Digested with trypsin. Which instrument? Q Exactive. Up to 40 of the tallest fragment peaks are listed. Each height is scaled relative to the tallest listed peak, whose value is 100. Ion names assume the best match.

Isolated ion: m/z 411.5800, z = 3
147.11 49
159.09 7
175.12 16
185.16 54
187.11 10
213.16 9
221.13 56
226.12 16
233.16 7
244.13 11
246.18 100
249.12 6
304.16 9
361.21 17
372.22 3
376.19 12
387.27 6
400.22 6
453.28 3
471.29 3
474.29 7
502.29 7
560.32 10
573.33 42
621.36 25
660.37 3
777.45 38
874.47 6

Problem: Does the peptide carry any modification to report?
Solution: No modifications to list.

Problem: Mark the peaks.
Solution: y1 147.11 | a2 185.16 | b2 213.16 | internal DK 244.13 | y2 246.18 | internal GVF 304.16 | y3 361.21 | internal FID 376.19 | internal VDKG 400.22 | y8++ 453.28 | y4 474.29 | y10++ 560.32 | y5 621.36 | y7 777.45

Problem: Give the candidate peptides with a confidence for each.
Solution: LVDKGVFIDVK (prob. 99%)

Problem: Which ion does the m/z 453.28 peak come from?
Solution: m/z: 453.28 | Ion: y8++ | Description: the last 8 residues (KGVFIDVK), charge 2+